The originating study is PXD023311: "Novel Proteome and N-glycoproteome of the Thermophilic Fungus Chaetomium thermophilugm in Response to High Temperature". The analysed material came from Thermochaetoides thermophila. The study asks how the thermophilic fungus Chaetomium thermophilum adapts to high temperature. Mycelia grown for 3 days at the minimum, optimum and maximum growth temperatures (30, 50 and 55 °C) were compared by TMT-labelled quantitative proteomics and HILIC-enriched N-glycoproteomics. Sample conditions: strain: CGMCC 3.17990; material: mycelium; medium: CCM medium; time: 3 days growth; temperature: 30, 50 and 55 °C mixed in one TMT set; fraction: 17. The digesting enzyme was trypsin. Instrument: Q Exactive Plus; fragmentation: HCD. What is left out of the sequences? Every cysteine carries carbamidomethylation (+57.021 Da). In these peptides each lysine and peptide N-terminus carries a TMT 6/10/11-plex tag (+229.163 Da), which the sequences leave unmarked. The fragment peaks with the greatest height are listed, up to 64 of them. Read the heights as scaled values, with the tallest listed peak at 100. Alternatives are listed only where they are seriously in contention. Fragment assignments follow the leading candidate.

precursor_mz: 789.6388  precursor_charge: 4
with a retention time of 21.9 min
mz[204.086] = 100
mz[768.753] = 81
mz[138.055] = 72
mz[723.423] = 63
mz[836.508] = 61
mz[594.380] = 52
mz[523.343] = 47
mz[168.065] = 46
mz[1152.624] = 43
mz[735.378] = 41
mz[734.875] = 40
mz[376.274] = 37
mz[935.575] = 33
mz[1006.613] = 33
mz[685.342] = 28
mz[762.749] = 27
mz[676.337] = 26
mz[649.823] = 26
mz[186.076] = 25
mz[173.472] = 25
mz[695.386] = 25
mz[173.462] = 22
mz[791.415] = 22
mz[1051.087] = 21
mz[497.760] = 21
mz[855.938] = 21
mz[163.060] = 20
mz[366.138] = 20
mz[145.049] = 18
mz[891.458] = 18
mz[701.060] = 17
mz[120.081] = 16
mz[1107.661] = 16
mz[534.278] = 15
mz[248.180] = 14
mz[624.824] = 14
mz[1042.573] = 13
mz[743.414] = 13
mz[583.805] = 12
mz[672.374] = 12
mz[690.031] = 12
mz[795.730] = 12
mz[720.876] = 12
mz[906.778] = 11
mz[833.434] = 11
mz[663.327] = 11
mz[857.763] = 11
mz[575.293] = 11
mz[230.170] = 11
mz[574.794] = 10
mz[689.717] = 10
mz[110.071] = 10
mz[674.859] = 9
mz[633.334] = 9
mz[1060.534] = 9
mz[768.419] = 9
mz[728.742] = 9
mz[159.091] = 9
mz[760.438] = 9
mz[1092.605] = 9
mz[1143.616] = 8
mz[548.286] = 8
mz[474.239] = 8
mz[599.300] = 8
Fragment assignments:
* 204.086 = ox HexNAc
* 768.753 = Y1³⁺
* 138.055 = ox HexNAc fragment
* 723.423 = y4
* 836.508 = y5
* 594.380 = y3
* 523.343 = y2
* 168.065 = ox HexNAc-2H2O
* 1152.624 = Y1²⁺
* 376.274 = y1
* 935.575 = y6
* 1006.613 = y7
* 186.076 = ox HexNAc-H2O
* 1051.087 = Y0²⁺
* 497.760 = b7²⁺
* 366.138 = ox HexHexNAc
* 701.060 = Y0³⁺
* 120.081 = Imm-F
* 1107.661 = y8
* 624.824 = b10-NH3²⁺
* 743.414 = b5
* 583.805 = b9²⁺
* 672.374 = b4
* 575.293 = b9-NH3²⁺
* 230.170 = tag ion
* 574.794 = b9-H2O²⁺
* 110.071 = Imm-H
* 633.334 = b10²⁺
* 548.286 = b8²⁺
* 474.239 = b2
Candidates:
  EDVVAN(HexNAc2Hex4)HTAVIEAFK - 90%
Chemical formula: C129[13C]8H221N23[15N]2O58; Precursor mass error: -1.9 ppm; Share of listed intensity explained: 62%; Source protein: FAD-binding PCMH-type domain-containing protein (CTHT_0069200, G0SH96); Location: 448-462; Protein's organism: Chaetomium thermophilum; Neutral mass: 3154.526 Da; Order not fixed by the main ion series: E1-D2, N6-H7